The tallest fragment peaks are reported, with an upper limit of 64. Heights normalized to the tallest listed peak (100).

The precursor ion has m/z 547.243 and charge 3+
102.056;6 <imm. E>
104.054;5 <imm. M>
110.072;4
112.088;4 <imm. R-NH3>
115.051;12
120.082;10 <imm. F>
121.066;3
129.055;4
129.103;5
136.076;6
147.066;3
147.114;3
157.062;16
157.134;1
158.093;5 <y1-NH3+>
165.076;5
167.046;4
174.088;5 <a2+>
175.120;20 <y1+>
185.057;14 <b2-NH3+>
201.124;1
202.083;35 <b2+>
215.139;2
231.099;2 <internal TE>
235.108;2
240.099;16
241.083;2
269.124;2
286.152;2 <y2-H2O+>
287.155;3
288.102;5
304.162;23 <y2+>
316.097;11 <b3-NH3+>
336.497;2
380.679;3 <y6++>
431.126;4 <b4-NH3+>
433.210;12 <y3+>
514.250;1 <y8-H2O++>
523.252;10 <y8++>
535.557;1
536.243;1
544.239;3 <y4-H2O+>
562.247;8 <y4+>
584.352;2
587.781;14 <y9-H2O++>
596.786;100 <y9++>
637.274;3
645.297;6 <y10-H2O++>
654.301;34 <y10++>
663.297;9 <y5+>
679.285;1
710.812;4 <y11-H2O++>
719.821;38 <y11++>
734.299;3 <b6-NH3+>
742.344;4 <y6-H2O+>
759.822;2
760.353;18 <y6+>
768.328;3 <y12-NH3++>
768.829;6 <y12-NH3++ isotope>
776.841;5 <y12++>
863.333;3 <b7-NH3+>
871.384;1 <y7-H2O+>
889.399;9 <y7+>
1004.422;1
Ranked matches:
  SNMDFREPTEEER (0.99)
Mods: none | Intensity explained: 80% | Cleavages seen: 12 of 12 | Protein match: Eukaryotic translation initiation factor 4H (EIF4H, Q15056)

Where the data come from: The biological material was derived from Homo sapiens. Recorded for this sample: method: Q Exactive, LC-MS/MS. The fragments were produced by HCD.